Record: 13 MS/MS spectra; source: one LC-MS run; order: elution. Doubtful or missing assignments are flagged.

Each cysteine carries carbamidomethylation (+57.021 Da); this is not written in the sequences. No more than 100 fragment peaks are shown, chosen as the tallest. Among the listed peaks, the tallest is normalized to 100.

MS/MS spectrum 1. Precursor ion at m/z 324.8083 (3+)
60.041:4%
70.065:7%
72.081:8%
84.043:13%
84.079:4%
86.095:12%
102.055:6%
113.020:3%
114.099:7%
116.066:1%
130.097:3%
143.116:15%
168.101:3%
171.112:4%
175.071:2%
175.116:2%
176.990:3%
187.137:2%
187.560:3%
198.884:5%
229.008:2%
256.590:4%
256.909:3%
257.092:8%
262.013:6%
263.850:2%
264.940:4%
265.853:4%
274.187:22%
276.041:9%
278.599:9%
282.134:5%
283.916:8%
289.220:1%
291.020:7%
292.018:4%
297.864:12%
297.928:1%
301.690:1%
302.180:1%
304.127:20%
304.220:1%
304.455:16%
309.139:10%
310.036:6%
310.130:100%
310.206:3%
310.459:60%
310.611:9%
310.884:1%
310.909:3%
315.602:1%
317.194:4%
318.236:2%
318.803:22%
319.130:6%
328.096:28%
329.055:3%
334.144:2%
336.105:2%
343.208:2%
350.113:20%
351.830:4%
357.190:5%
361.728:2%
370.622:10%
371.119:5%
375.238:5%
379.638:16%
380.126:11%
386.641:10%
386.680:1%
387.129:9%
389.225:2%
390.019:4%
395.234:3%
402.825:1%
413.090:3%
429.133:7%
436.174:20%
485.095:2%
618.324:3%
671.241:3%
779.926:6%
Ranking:
1. TISDEDVR with a potassium ion in place of a proton (+37.956 Da) (unlocalised) (0.35)
2. another sequence or form (0.65)
Ions assigned: y1 +R at 175.116, y2 +V at 274.187, y5 +D(+37.96)ED at 671.241, y6^2 +S at 379.638, y7^2 +I at 436.174, precursor-H2O^3 at 318.803, precursor-NH3^3 at 319.130, Imm-V at 72.081, Imm-E-H2O at 84.043, Imm-L/I at 86.095, Imm-E at 102.055

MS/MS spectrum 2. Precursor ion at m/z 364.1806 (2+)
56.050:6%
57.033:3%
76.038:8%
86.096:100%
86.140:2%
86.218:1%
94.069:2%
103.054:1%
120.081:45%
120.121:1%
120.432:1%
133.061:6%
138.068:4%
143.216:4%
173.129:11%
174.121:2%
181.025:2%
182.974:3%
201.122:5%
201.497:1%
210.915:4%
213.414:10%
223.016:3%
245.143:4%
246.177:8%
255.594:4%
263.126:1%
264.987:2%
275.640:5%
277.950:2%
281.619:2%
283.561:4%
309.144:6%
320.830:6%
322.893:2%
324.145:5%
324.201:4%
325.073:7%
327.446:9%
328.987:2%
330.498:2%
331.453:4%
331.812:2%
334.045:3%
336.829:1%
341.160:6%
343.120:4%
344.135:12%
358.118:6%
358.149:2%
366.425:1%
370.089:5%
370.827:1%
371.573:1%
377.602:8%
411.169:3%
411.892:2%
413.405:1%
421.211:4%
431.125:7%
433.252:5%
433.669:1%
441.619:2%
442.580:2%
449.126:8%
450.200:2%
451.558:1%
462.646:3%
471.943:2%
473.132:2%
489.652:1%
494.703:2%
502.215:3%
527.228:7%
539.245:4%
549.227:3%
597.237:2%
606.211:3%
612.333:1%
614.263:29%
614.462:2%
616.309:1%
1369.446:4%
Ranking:
1. LSWHAGG (0.95)
Mods: none | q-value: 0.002
Ions assigned: y1 +G at 76.038, y2 +G at 133.061, y4 +HA at 341.160, y5 +W at 527.228, y6 +S at 614.263, b2 +LS at 201.122, a2 at 173.129, Imm-L/I at 86.096

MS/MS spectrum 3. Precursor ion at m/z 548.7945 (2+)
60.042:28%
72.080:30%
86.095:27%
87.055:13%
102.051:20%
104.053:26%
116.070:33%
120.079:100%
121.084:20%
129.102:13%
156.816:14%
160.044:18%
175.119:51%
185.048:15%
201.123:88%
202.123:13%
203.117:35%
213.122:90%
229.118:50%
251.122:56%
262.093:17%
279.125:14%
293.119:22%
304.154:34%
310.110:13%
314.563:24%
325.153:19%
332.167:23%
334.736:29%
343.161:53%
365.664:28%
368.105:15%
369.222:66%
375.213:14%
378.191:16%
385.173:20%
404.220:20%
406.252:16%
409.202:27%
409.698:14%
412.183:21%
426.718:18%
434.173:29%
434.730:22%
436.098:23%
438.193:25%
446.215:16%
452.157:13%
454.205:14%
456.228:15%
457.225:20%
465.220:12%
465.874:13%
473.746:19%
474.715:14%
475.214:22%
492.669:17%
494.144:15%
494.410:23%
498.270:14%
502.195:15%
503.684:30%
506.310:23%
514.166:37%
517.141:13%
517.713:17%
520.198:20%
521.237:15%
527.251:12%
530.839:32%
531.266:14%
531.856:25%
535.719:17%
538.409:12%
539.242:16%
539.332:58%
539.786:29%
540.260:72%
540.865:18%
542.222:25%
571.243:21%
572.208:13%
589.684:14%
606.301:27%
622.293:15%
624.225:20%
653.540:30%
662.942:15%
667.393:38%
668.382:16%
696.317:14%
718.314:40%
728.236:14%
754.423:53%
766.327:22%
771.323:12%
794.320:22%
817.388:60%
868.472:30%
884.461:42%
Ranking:
1. DLNSQGLRPP (0.99)
Mods: none | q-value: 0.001
Ions assigned: y1 +P at 116.070, y2 +P at 213.122, y3 +R at 369.222, y5 +GL at 539.332, y6 +Q at 667.393, y7 +S at 754.423, y8 +N at 868.472, y8^2 at 434.730, b2 +DL at 229.118, b3 +N at 343.161, b8 at 884.461, b3-H2O at 325.153, b4-H2O at 412.183, a2 at 201.123, precursor-H2O^2 at 539.786, Imm-L/I at 86.095, Imm-N at 87.055

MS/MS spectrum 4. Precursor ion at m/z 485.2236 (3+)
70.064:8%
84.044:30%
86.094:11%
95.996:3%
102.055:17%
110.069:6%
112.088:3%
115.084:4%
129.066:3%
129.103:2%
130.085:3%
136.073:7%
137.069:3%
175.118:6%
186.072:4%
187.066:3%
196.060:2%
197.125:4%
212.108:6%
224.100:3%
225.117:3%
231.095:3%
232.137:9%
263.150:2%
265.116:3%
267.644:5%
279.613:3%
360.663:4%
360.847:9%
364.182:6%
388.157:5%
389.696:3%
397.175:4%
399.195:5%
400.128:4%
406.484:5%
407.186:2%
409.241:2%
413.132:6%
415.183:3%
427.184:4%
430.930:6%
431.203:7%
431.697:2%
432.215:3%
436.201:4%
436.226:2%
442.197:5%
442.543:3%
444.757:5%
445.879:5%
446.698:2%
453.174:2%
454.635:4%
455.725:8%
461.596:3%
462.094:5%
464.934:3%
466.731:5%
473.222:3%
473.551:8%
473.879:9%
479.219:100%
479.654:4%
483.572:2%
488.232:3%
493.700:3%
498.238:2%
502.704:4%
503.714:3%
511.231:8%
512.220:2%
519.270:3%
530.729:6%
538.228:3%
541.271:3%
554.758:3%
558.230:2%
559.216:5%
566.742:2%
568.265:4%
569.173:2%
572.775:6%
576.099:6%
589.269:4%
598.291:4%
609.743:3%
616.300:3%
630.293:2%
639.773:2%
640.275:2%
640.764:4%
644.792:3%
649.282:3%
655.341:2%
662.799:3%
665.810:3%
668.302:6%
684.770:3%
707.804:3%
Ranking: no peptide assigned

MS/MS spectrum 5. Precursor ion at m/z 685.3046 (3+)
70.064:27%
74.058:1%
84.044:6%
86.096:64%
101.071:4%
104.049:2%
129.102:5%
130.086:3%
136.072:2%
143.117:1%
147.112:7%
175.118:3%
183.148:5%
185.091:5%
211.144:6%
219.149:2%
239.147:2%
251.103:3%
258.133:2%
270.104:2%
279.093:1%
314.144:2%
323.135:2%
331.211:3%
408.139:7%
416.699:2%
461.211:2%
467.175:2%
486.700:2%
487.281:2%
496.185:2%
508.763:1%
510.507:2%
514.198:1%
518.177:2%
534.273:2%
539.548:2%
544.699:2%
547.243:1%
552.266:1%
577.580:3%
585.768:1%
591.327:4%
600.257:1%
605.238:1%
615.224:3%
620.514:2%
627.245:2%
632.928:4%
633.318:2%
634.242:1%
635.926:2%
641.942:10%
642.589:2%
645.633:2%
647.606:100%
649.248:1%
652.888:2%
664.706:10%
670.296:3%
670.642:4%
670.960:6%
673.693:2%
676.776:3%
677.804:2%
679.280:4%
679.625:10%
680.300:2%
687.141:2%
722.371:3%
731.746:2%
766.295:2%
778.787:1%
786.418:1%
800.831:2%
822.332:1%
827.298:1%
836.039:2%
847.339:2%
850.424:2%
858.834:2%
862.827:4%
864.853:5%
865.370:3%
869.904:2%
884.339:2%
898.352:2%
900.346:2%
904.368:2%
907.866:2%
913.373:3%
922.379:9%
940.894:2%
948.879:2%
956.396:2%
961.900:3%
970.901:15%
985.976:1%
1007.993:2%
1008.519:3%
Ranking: not identified

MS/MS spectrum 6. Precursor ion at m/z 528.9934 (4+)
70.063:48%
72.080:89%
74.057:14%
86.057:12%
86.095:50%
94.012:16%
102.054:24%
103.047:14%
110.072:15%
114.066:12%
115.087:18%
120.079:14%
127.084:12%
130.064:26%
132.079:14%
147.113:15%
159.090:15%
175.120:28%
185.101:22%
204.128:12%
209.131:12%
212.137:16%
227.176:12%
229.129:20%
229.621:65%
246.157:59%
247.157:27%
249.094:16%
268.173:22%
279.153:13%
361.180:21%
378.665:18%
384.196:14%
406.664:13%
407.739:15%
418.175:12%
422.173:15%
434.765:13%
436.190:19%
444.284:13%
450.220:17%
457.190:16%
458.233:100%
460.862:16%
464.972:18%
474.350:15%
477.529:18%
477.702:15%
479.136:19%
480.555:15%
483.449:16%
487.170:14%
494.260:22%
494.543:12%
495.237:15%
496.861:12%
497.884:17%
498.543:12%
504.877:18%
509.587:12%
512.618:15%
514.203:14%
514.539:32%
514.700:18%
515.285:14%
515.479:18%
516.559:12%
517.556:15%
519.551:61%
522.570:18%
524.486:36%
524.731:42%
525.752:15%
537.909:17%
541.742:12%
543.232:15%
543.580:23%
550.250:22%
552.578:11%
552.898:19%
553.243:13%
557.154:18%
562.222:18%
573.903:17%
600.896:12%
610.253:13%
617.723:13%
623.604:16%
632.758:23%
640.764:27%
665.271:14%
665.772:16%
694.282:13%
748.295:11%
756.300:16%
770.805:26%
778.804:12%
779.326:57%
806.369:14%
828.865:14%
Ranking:
1. KRPDWTDDLDFEVPDAR and a potassium ion in place of a proton (+37.956 Da), position not fixed by the fragments (0.90)
Ions assigned: y1 +R at 175.120, y2 +A at 246.157, y3 +D at 361.180, y4 +P at 458.233, y4^2 at 229.621, y5^2 +V at 279.153, y7^2 +FE(+37.96) at 436.190, y9^2 +LD at 550.250, y11^2 +DD at 665.271, b7^2 at 450.220, b12^3 at 519.551, b13^3 +V at 552.578, y2-NH3 at 229.129, y9-NH3^2 at 541.742, b2-NH3 at 268.173, b6-NH3^2 at 384.196, precursor-H2O^4 at 524.486, precursor-NH3^4 at 524.731, Imm-P at 70.063, Imm-V at 72.080, Imm-L/I at 86.095, Imm-F at 120.079, Imm-W at 159.090, y11^2+i at 665.772

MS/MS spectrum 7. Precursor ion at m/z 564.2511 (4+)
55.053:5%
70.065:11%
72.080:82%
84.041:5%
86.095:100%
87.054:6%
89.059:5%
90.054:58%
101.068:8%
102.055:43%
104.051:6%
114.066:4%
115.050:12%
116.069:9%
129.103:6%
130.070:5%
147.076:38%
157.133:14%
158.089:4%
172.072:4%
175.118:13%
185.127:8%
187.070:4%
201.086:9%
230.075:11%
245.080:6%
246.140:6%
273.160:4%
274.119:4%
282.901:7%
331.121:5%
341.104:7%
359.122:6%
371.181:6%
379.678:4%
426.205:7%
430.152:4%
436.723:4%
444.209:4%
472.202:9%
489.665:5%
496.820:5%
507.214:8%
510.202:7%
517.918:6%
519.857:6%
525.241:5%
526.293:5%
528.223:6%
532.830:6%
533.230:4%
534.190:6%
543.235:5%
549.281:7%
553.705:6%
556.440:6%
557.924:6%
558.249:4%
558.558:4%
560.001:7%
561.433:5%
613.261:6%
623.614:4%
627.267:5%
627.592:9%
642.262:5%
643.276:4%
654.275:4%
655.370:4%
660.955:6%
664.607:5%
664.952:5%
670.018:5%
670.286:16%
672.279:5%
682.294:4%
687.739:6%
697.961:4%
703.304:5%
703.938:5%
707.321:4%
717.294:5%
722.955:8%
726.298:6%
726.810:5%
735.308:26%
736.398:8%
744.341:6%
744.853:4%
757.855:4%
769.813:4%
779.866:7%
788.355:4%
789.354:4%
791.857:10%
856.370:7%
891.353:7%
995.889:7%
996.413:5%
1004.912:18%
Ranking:
1. GGDELAELGELDEREEVEVGA plus a potassium ion in place of a proton (+37.956 Da), site not determined (0.90)
Ions assigned: y1 +A at 90.054, y2 +G at 147.076, y3 +V at 246.140, y9^2 at 528.223, y13^2 at 735.308, y14^2 +L at 791.857, y15^2 +E at 856.370, b2 +GG at 115.050, b3 +D at 230.075, b4 +E at 359.122, b5 +L at 472.202, b6 +A at 543.235, b7 +E at 672.279, b18^2 at 1004.912, y13-H2O^2 at 726.298, y13-NH3^2 at 726.810, b4-H2O at 341.104, b6-H2O at 525.241, b7-H2O at 654.275, b18-NH3^2 at 996.413, a2 at 87.054, a4 at 331.121, a5 at 444.209, precursor-NH3^4 at 560.001, int(LA-CO) at 157.133, int(LA) at 185.127, int(GE) at 187.070, int(AE) at 201.086, Imm-V at 72.080, Imm-L/I at 86.095, Imm-E at 102.055

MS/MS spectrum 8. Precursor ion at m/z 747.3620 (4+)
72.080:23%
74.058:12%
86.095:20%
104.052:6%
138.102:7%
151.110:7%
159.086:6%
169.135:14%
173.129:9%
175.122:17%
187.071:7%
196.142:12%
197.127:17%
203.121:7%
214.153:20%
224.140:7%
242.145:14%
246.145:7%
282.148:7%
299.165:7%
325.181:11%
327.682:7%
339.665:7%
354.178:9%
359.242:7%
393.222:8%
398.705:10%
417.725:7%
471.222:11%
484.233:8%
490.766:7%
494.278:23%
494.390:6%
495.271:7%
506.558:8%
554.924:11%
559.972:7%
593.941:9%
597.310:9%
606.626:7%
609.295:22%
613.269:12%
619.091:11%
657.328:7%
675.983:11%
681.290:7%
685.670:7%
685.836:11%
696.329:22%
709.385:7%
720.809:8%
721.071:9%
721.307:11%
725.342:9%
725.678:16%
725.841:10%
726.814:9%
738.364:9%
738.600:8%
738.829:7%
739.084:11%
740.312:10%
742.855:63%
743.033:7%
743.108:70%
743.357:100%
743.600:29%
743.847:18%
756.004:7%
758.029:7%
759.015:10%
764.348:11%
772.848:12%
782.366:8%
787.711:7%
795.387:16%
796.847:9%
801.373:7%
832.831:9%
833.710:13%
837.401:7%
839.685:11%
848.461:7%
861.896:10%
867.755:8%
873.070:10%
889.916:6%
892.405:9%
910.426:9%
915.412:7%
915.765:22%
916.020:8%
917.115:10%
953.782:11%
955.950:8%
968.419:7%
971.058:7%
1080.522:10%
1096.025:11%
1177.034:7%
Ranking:
1. QLGATNLDGCVSVKPSQIGLDVSDTAFR plus a calcium ion in place of two protons (+37.947 Da), site not determined (0.40)
2. another sequence or form (0.60)
Ions assigned: y1 +R at 175.122, y3 +AF at 393.222, y4 +T at 494.278, y5 +D at 609.295, y6 +S at 696.329, y7 +V at 795.387, y8 +D at 910.426, y10 +GL at 1080.522, y11^2 +I at 597.310, y22^3 at 801.373, y24^3 +TN at 873.070, y26^3 +GA at 915.765, y6-H2O^2 at 339.665, y8-H2O at 892.405, b2-H2O at 224.140, b3-NH3 at 282.148, a2 at 214.153, precursor-H2O^4 at 742.855, precursor-NH3^4 at 743.108, Imm-V at 72.080, Imm-L/I at 86.095, precursor-NH3^4+i at 743.357

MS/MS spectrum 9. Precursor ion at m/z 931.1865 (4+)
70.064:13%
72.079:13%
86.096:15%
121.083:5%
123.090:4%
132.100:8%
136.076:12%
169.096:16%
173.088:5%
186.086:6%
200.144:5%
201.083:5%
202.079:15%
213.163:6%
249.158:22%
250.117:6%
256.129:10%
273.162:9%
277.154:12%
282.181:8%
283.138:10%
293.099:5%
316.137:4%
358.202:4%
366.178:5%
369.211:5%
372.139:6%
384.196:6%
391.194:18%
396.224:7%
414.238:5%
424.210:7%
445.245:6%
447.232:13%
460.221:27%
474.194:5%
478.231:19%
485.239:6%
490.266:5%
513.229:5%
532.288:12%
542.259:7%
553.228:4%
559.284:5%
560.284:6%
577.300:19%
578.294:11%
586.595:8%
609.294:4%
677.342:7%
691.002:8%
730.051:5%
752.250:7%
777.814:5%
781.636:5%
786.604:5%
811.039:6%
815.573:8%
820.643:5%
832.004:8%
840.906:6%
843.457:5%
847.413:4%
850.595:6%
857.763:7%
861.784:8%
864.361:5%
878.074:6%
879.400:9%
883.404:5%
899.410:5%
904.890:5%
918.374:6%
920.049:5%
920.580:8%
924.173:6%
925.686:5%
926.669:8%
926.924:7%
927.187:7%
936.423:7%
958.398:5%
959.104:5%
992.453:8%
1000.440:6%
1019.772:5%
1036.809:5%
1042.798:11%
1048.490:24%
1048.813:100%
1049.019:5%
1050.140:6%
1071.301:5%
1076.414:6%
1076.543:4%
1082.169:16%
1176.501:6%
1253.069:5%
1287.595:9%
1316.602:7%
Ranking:
1. LYNSVPATN(+0.98)EGAIEFLEDHGWETEAVREDHYK via the M+1 peak (0.45)
2. LYNSVPATNEGAIEFLEDHGWETEAVREDHYK via the M+2 peak (0.45)
Ions assigned for the leading candidate: y3 +HYK at 447.232, y6 +RED at 847.413, y6^2 at 424.210, y6^3 at 283.138, y15^2 at 936.423, y21^2 at 1287.595, y24^3 +N(+0.98)EG at 959.104, y27^3 +PAT at 1048.813, b2 +LY at 277.154, b3 +N at 391.194, b4 +S at 478.231, b5 +V at 577.300, y17-H2O^2 at 1048.490, b4-H2O at 460.221, b5-H2O at 559.284, a2 at 249.158, precursor-NH3^4 at 926.669, int(PA) at 169.096, int(VPAT) at 369.211, Imm-P at 70.064, Imm-V at 72.079, Imm-L/I at 86.096, Imm-Y at 136.076, b5-H2O+i at 560.284, precursor-NH3^4+i at 926.924

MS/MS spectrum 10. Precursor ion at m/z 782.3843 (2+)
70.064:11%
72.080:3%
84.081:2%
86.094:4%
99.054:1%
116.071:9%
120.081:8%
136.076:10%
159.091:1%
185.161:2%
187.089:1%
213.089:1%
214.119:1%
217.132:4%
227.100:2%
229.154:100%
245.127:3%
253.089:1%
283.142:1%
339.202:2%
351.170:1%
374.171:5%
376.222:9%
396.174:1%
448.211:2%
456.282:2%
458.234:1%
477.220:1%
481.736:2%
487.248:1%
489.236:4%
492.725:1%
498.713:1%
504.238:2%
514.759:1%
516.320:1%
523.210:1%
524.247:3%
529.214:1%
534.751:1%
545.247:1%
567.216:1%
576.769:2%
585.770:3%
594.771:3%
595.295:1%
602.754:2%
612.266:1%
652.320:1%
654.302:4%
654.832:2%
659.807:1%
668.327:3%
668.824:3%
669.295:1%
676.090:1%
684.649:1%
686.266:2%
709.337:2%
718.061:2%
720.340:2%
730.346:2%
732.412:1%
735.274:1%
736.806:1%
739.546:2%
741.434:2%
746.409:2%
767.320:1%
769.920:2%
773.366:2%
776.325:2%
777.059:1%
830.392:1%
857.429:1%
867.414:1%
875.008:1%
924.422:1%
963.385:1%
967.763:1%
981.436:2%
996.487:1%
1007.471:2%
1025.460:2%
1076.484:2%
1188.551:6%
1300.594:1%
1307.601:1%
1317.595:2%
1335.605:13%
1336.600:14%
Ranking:
1. LSWHAGGTGGTYFPL (0.99)
Mods: none | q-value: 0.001
Ions assigned: y2 +PL at 229.154, y3 +F at 376.222, b5 at 595.295, b6 +G at 652.320, b7 +G at 709.337, b9 +TG at 867.414, b10 +G at 924.422, b11 +T at 1025.460, b12 +Y at 1188.551, b12^2 at 594.771, b13 +F at 1335.605, b11-H2O at 1007.471, b11-H2O^2 at 504.238, b12-H2O^2 at 585.770, b13-H2O at 1317.595, precursor-H2O^2 at 773.366, int(FP-CO) at 217.132, int(FP) at 245.127, Imm-P at 70.064, Imm-L/I at 86.094, Imm-F at 120.081, Imm-Y at 136.076, Imm-W at 159.091, b13+i at 1336.600

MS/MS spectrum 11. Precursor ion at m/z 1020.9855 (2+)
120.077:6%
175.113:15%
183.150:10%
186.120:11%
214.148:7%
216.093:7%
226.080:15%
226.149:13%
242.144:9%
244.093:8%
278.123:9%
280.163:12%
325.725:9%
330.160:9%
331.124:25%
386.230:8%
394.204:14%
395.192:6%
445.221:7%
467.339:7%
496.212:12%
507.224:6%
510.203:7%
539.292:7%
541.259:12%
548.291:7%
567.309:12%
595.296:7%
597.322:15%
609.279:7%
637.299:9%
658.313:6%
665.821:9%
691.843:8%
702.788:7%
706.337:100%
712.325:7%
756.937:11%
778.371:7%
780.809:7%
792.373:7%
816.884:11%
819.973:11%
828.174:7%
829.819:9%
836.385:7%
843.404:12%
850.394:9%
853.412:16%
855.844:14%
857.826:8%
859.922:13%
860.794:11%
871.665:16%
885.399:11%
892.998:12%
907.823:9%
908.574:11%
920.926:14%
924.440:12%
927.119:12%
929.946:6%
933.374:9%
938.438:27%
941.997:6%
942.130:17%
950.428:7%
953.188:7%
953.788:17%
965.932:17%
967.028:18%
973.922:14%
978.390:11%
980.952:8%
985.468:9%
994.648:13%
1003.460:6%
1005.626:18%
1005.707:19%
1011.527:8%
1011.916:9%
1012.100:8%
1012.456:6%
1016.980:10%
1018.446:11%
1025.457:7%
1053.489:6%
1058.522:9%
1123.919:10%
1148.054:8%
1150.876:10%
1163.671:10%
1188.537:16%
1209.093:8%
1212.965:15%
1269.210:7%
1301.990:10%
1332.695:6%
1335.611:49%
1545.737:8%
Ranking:
1. LSWHAGGTGGTYFPLSNEF (0.99)
Mods: none | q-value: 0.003
Ions assigned: y4 at 496.212, y5 +L at 609.279, y6 +P at 706.337, y7 +F at 853.412, y17^2 at 920.926, b5 at 595.296, b10 at 924.440, b12 +TY at 1188.537, b13 +F at 1335.611, b15 +PL at 1545.737, b16^2 +S at 816.884, b18^2 +NE at 938.438, y7-NH3 at 836.385, b8-H2O at 792.373, precursor-NH3^2 at 1012.456, int(SNE) at 331.124, int(PLSNE) at 541.259

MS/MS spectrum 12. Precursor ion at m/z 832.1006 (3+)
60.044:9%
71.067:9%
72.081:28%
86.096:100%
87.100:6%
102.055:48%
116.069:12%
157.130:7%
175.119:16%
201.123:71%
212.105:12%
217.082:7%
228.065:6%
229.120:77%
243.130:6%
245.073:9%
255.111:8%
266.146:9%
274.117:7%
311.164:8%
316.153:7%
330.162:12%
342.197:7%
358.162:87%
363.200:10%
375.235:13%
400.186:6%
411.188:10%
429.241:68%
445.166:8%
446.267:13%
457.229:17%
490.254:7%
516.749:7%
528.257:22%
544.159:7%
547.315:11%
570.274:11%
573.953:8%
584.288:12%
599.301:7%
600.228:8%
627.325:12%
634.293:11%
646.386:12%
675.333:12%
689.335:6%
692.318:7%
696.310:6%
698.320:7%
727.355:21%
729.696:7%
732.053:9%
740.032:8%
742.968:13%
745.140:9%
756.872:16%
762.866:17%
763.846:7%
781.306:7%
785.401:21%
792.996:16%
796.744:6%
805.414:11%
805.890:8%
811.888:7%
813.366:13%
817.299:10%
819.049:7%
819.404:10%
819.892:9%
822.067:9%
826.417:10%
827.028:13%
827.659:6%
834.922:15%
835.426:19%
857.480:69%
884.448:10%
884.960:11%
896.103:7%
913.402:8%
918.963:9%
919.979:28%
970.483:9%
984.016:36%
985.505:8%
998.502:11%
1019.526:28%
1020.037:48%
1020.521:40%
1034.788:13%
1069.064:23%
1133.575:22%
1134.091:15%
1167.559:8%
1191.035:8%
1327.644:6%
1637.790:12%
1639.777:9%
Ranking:
1. DLEVAQAVVGYIDELPNVTATVR + a sodium ion in place of a proton (+21.982 Da) (site open) (0.90)
Ions assigned: y1 +R at 175.119, y3 +TV at 375.235, y4 +A at 446.267, y5 +T at 547.315, y6 +V at 646.386, y8 +PN at 857.480, y8^2 at 429.241, y13^2 at 756.872, y14^2 +G at 785.401, y15^2 +V at 834.922, y16^2 +V at 884.448, y17^2 +A at 919.979, y18^2 +Q at 984.016, y19^2 +A at 1019.526, y20^2 +V at 1069.064, y21^2 +E at 1133.575, b2 +DL at 229.120, b3 +E at 358.162, b4 +V at 457.229, b5 +A at 528.257, b7 +QA at 727.355, b8 +V at 826.417, b15 at 1637.790, a2 at 201.123, a3 at 330.162, int(LE) at 243.130, Imm-V at 72.081, Imm-L/I at 86.096, Imm-E at 102.055, Imm-L/I+i at 87.100, y15^2+i at 835.426, y19^2+i at 1020.037

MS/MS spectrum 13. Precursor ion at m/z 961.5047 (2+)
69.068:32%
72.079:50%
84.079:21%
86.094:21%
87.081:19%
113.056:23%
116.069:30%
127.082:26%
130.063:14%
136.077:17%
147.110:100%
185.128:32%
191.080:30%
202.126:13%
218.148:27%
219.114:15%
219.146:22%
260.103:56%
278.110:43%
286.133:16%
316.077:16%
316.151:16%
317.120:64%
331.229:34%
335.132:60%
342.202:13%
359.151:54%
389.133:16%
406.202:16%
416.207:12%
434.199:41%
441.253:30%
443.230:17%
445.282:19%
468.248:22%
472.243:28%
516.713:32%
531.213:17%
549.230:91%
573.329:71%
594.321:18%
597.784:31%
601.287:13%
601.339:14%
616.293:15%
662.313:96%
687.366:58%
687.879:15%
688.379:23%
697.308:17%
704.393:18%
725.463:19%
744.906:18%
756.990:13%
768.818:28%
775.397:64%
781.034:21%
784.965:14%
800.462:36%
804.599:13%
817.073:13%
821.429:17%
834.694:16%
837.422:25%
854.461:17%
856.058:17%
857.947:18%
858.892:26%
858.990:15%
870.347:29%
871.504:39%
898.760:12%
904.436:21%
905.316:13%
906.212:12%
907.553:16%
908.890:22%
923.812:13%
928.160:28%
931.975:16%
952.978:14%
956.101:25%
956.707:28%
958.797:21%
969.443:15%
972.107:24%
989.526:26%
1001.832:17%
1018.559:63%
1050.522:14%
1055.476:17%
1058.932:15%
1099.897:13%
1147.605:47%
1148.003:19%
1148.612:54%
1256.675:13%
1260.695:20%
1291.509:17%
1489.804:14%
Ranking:
1. (+43.01)-FSGVDLIEFALNQNLAK (0.90)
Mods: carbamylation on the N-terminus | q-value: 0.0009
Ions assigned: y1 +K at 147.110, y2 +A at 218.148, y3 +L at 331.229, y4 +N at 445.282, y5 +Q at 573.329, y6 +N at 687.366, y7 +L at 800.462, y8 +A at 871.504, y9 +F at 1018.559, y10 +E at 1147.605, y11 +I at 1260.695, y13^2 +DL at 744.906, b1 +(+43.01)-F at 191.080, b2 +S at 278.110, b3 +G at 335.132, b4 +V at 434.199, b5 +D at 549.230, b6 +L at 662.313, b7 +I at 775.397, b8 +E at 904.436, y8-NH3 at 854.461, y16-NH3^2 at 857.947, b2-H2O at 260.103, b3-H2O at 317.120, b5-H2O at 531.213, precursor-NH3^2 at 952.978, int(AL) at 185.128, int(DLI) at 342.202, int(SGVD) at 359.151, Imm-V at 72.079, Imm-K-NH3 at 84.079, Imm-L/I at 86.094, y10+i at 1148.612

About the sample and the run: The sample was sourced from Haloferax mediterranei ATCC 33500. Sample details: strain: R-4 (ATCC 33500); material: membrane fraction (detergent micelles); genotype: wild type; treatment: anaerobic with 50 mM nitrate (denitrifying); time: 6 days anaerobic incubation; medium: 20% salt water with 0.5% yeast extract; extract: Triton X-100 solubilised membrane proteins; method: reversed-phase peptide LC, positive ESI QTOF, Auto MS/MS. Enzymatic digestion was performed using trypsin. Frag. method: CID.